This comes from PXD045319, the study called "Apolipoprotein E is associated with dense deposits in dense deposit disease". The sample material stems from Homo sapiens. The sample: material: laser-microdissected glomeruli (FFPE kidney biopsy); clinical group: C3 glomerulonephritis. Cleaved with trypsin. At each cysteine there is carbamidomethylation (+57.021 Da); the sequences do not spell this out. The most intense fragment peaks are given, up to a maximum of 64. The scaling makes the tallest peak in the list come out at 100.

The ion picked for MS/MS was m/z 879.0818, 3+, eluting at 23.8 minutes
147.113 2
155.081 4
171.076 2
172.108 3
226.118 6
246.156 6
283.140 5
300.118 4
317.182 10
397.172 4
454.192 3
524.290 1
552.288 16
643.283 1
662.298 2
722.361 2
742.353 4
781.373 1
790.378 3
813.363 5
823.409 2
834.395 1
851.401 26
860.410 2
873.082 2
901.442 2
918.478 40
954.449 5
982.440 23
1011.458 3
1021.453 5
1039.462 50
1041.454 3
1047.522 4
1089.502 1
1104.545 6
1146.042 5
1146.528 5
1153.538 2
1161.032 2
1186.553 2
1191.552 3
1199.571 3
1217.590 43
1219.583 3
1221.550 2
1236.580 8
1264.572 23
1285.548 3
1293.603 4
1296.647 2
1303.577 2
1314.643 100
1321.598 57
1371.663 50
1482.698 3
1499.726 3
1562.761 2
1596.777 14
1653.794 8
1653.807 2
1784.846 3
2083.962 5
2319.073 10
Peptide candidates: {"RGPP(+15.99)GAP(+15.99)GEMGPQGPP(+15.99)GEP(+15.99)GFRGAP(+15.99)GK": "70%"}
Measured neutral mass: 2634.224 Da
Fragment ions:
147.113	y1+
155.081	internal GP
171.076	internal P(+15.99)G
226.118	internal PQ
283.140	internal GPQ
300.118	internal P(+15.99)GE
317.182	y3+
397.172	internal PP(+15.99)GE
524.290	a6+
552.288	b6+
722.361	b8+
790.378	y16-NH3++
823.409	a9+
851.401	b9+
873.082	prec-H2O+++
918.478	y9+
954.449	a10+
982.440	b10+
1021.453	b11-H2O+
1039.462	b11+
1047.522	y10+
1104.545	y11+
1199.571	y12-H2O+
1217.590	y12+
1236.580	a13+
1264.572	b13+
1293.603	a14+
1303.577	b14-H2O+
1314.643	y13+
1321.598	b14+
1371.663	y14+
1482.698	y15-NH3+
1499.726	y15+
1596.777	y16+
1653.794	y17+
1784.846	y18+
2083.962	y21+
2319.073	b24+